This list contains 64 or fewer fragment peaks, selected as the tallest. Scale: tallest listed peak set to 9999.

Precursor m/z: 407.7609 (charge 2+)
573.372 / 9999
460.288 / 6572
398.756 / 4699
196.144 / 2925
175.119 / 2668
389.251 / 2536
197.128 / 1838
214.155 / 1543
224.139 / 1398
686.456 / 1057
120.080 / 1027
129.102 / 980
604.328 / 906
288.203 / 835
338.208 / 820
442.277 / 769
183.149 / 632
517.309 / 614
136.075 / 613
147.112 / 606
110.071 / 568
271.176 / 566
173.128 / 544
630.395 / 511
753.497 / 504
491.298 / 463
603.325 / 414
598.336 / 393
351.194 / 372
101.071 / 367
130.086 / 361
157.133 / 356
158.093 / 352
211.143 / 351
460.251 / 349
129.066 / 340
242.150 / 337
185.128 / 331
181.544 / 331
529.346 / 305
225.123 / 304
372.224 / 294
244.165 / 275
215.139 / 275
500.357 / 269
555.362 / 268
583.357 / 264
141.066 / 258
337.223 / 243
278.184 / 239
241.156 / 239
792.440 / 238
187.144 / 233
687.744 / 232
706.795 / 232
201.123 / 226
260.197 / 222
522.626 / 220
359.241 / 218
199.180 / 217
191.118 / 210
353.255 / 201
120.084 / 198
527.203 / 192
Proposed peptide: QLLATLR (firm, 99%)
Formula: C36H67N11O10
Theoretical neutral mass: 813.5072 Da
Precursor error: +0.0 ppm
Matched intensity: 68%
Bond coverage: 6 of 6
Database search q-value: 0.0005
Protein: Ribosomal RNA-processing protein 8 (RRP8, O43159)
Residues: 39-45
Order not fixed by the main ion series: none
Assignments:
  101.071 a1
  157.133 internal LA-CO
  158.093 y1-NH3
  175.119 y1
  185.128 internal LA
  187.144 internal TL-CO
  197.128 internal TL-H2O
  214.155 a2
  215.139 internal TL
  224.139 b2-H2O
  225.123 b2-NH3
  242.150 b2
  271.176 y2-NH3
  278.184 y5-H2O²⁺
  288.203 y2
  337.223 b3-H2O
  338.208 b3-NH3
  372.224 y3-NH3
  389.251 y3
  398.756 prec-H2O²⁺
  442.277 y4-H2O
  460.288 y4
  555.362 y5-H2O
  573.372 y5
  686.456 y6

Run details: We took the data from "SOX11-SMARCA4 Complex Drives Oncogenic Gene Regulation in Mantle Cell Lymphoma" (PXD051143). Source species: Homo sapiens. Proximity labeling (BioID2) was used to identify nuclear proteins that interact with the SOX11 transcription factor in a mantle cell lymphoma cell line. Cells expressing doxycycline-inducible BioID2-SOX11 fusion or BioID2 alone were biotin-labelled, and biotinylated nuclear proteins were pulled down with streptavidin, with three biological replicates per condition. Sample conditions: strain: JVM2; material: nuclear protein extract; genotype: BioID2 only (control); treatment: doxycycline 0.1 ug/mL and biotin 50 uM; time: 24 h; extract: streptavidin pull-down of biotinylated proteins. The proteins were cleaved with trypsin. Measured on Orbitrap Fusion Lumos (HCD).